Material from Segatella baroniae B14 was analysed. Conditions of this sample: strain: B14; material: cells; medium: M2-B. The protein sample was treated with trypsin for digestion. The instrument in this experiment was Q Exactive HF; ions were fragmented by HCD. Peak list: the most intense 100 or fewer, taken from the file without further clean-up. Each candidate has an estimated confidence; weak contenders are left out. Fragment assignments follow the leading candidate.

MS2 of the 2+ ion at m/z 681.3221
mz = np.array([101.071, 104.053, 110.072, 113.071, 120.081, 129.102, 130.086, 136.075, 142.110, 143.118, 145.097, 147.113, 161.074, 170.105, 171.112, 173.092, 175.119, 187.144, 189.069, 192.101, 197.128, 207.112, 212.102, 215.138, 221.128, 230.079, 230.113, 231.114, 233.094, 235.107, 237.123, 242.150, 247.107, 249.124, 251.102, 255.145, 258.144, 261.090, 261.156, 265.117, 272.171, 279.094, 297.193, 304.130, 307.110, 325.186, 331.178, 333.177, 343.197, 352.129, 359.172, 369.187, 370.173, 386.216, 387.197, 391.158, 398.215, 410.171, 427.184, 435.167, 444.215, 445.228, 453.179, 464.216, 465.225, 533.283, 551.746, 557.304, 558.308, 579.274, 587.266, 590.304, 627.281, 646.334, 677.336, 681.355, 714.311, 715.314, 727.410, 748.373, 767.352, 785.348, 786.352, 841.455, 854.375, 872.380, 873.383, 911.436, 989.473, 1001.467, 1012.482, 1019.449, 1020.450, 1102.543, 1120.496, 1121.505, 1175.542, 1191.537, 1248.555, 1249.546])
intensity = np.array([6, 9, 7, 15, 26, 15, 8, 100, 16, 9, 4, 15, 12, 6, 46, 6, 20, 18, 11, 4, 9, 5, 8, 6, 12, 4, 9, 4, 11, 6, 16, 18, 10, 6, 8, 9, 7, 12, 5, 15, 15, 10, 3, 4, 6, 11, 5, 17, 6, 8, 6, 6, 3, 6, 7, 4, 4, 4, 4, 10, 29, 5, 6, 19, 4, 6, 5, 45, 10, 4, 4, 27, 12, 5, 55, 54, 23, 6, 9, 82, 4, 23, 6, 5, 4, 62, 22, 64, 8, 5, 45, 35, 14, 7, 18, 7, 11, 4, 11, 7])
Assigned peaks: 136.08 imm Y; 872.38 y8; 171.11 b2; 1019.45 y9; 120.08 imm F; 785.35 y7; 714.31 y6; 873.38 y8 isotope; 464.22 y4; 1120.50 y10; 242.15 b3; 333.18 y3; 129.10 y1-H2O; 147.11 y1; 1020.45 y9 isotope; 627.28 y5; 325.19 b4-H2O; 1248.56 y12; 230.11 internal GAT; 143.12 a2; 104.05 imm M; 212.10 internal GAT-H2O; 130.09 y1-NH3; 258.14 y2-H2O; 1121.51 y10 isotope; 786.35 y7 isotope; 343.20 b4; 715.31 y6 isotope; 551.75 y10-H2O^2+; 587.27 y11-H2O^2+; 1191.54 y11; 854.38 y8-H2O; 231.11 internal GAT isotope
Shortlist:
* LGATFSASYMGEK, very high, 99%
Modifications: none
Formula: C60H92N14O20S
Explained intensity: 40%
Cleavages seen: 11 of 12
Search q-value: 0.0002
Protein match: Putative TonB-dependent outer membrane receptor protein (PBR_1092, D8E003)
Location: 678-690
Taxon: Segatella baroniae
Observed mass: 1360.630 Da
Order taken from the database: G11-E12
Looks chimeric with: GMYTYASGFNPR (2+, m/z 682.30): 175.12 y1; 189.07 b2; 272.17 y2; 352.13 b3; 386.22 y3; 453.18 b4; 533.28 y4; 590.30 y5; 677.34 y6; 748.37 y7; 911.44 y8; 1012.48 y9; 1175.54 y10